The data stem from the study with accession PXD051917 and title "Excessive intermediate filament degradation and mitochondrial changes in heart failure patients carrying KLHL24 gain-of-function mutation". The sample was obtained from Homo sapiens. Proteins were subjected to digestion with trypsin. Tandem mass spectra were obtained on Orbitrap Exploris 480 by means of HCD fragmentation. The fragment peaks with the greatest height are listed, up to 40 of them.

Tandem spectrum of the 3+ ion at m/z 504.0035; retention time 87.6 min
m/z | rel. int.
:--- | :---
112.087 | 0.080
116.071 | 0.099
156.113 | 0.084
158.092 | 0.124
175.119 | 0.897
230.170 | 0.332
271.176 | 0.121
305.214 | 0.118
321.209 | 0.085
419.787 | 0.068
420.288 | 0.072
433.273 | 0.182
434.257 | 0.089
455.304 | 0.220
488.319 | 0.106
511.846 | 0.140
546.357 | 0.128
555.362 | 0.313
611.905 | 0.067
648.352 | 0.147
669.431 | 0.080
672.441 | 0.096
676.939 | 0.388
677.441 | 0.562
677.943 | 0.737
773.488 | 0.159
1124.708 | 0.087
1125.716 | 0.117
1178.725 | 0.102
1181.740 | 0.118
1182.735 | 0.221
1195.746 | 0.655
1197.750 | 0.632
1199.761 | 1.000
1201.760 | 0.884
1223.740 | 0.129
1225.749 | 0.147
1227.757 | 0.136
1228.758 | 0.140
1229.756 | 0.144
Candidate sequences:
  (tmtpro)-K(tmtpro)TAISLLR	near certain, 99%
Calculated mass: 1508.9899 Da; Precursor error: -0.8 ppm; Bond coverage: 7 of 7; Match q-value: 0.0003; Measured neutral mass: 1508.989 Da; Order not fixed by the main ion series: none
Assigned peaks: immonium R-NH3 112.087, y1-NH3 158.092, y1 175.119, y2-NH3 271.176, intact tag 305.214, b2++ 419.787, b2++ iso1 420.288, b3++ 455.304, y4 488.319, b4++ 511.846, b5-H2O++ 546.357, b5++ 555.362, b6++ 611.905, y6 672.441, y7 773.488